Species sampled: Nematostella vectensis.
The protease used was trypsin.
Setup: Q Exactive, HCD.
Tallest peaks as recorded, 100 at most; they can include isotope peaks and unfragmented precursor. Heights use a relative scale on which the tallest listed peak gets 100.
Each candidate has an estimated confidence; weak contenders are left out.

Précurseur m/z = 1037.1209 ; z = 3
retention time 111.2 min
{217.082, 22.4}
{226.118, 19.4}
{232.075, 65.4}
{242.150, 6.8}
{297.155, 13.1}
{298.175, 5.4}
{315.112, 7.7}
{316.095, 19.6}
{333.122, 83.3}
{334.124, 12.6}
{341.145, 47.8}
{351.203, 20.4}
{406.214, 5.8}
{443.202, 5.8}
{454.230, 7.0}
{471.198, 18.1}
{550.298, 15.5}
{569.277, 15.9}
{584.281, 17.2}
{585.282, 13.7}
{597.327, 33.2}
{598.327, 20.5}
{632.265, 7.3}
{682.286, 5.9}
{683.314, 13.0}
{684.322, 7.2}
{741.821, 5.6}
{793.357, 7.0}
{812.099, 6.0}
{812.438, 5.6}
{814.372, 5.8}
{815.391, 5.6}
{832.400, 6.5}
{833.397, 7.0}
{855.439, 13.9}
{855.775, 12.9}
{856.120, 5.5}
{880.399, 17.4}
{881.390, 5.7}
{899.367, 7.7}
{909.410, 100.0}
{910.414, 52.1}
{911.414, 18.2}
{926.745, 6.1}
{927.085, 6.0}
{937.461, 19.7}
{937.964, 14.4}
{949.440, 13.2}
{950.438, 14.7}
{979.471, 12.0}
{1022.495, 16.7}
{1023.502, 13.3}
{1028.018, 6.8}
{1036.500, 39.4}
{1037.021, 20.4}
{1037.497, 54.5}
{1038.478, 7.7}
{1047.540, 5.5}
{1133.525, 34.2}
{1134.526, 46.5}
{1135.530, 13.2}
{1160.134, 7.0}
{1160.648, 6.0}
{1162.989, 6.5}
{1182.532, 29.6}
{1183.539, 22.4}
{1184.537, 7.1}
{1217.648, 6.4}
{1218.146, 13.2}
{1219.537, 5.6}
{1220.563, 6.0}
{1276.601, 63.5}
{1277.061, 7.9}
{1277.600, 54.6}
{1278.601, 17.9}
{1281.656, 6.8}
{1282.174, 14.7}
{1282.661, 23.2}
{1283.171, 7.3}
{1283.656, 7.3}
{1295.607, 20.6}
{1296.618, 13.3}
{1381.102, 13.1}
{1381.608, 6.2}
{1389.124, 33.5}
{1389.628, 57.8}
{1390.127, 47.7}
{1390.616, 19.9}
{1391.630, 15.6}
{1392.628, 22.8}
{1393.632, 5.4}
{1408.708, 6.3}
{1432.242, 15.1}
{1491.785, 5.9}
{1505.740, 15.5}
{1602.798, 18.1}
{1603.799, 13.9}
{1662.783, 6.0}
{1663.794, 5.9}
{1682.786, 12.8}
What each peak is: b2 (232.075), b3-H2O (315.112), b3 (333.122), b3 13C (334.124), int(PQD) (341.145), y3 (406.214), int(PQDL) (454.230), y4 (569.277), int(PENYQ) (632.265), y5 (683.314), y5 13C (684.322), b8-H2O (899.367), y7 (909.410), y7 13C (910.414), y7 13C2 (911.414), y8 (1022.495), y8 13C (1023.502), y9 (1182.532), y9 13C (1183.539), y9 13C2 (1184.537), y10 (1295.607), y10 13C (1296.618), y22(2+) (1389.124), y22(2+) 13C (1389.628), y22(2+) 13C2 (1390.127), y11 (1408.708), y12-NH3 (1505.740), y13 (1682.786)
Suggested sequence: C[+57.0215]ATPQDLMNMQHC[+57.0215]NLLC[+57.0215]LPENYQMK
Confidence in the match: 0.99
Next best: none
Modified residues: carbamidomethylation on C1, carbamidomethylation on C13 and carbamidomethylation on C17
Mass error: -0.3 ppm
Intensity explained: 41%
Bonds covered: 11 of 24
Observed mass: 3108.341 Da